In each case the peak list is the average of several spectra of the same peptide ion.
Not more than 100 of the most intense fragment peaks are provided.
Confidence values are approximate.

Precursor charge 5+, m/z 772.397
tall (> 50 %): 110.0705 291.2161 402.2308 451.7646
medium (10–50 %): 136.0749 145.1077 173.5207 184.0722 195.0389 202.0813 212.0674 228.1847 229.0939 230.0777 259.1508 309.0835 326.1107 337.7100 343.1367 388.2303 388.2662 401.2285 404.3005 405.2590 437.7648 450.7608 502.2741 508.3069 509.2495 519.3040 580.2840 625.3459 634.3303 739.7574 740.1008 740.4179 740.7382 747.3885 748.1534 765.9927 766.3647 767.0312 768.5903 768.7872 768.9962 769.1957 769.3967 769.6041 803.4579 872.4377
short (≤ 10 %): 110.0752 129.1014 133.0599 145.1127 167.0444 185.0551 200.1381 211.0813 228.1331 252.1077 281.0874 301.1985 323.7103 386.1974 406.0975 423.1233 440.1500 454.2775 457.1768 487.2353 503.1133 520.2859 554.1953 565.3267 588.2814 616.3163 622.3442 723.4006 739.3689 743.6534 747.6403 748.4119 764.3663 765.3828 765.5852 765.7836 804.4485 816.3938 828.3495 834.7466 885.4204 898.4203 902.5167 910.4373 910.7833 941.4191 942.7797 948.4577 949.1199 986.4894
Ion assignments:
291.2161	y_1+ +K[+144.1021]
520.2859	y_3+ +ND
634.3303	y_4+ +N
386.1974	y_5++ +H
885.4204	y_6+ +N
872.4377	y_18+++
910.4373	y_19+++ +N
948.4577	y_20+++ +N
337.7100	b_3++ +[+144.1021]-K[+144.1021]QE
803.4579	b_4+ +E
402.2308	b_4++
902.5167	b_5+ +V
451.7646	b_5++
508.3069	b_6++ +I
565.3267	b_7++ +N
622.3442	b_8++ +N
388.2303	y_2-H2O+
502.2741	y_3-H2O+
616.3163	y_4-H2O+
764.3663	y_10-NH3++
768.7872	precursor-H2O^5
768.9962	precursor-NH3^5
343.1367	internal NNN
457.1768	internal NNNN
110.0705	Imm-H
145.1077	tag ion
769.1957	precursor-NH3^5 M+1
769.3967	precursor-NH3^5 M+2
769.6041	precursor-NH3^5 M+3
804.4485	b_4+ M+1
910.7833	y_19+++ M+1
Putative IDs:
1. [+144.1021]-K[+144.1021]QEEVINNNNNNVENK[+144.1021]K[+144.1021]EEENHNNDK[+144.1021], high, 90%
Modified residues: an iTRAQ 4-plex tag on the N-terminus, an iTRAQ 4-plex tag on K1, an iTRAQ 4-plex tag on K16, an iTRAQ 4-plex tag on K17 and an iTRAQ 4-plex tag on K26; Molecular formula: C145[13C]15H261N48[15N]5O57; Backbone bonds with an ion: 11 of 25

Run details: Sampled organism(s): Plasmodium falciparum. Ion dissociation was performed by HCD.